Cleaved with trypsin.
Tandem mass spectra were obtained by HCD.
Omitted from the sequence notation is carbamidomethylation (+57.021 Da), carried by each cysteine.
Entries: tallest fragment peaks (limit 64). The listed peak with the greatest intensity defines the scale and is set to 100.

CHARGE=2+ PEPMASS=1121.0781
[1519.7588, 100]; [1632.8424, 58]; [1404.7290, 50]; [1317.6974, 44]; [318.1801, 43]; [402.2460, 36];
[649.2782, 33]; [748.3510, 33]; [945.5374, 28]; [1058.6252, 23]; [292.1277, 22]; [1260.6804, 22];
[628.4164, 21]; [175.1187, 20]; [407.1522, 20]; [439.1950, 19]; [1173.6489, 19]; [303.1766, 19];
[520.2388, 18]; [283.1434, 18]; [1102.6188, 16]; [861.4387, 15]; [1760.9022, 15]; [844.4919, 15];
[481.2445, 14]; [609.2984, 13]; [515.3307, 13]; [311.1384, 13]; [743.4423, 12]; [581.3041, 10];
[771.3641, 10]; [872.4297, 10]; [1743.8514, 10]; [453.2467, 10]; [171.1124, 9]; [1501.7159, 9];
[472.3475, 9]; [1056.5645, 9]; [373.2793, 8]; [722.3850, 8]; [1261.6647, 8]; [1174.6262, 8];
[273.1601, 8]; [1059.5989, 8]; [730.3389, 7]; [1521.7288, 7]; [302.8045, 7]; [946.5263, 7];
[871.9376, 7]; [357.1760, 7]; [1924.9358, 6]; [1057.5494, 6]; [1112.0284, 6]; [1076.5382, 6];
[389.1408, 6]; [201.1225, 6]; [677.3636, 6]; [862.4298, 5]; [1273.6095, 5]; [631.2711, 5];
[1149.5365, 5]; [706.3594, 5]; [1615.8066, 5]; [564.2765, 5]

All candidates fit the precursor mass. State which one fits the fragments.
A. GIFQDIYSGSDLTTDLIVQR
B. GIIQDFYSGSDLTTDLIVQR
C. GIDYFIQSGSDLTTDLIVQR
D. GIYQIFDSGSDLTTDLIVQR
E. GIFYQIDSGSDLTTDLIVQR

GIFYQIDSGSDLTTDLIVQR, listed as E.

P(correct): 0.99
Peak annotations: 171.1124 (b2+), 175.1187 (y1+), 283.1434 (internal FY-CO), 292.1277 (internal YQ), 303.1766 (y2+), 311.1384 (internal FY), 318.1801 (b3+), 357.1760 (internal QID), 402.2460 (y3+), 439.1950 (internal FYQ), 453.2467 (a4+), 481.2445 (b4+), 515.3307 (y4+), 520.2388 (internal YQID), 581.3041 (a5+), 609.2984 (b5+), 628.4164 (y5+), 722.3850 (b6+), 743.4423 (y6+), 844.4919 (y7+), 945.5374 (y8+), 1058.6252 (y9+), 1173.6489 (y10+), 1260.6804 (y11+), 1317.6974 (y12+), 1404.7290 (y13+), 1519.7588 (y14+), 1615.8066 (y15-NH3+), 1632.8424 (y15+), 1760.9022 (y16+)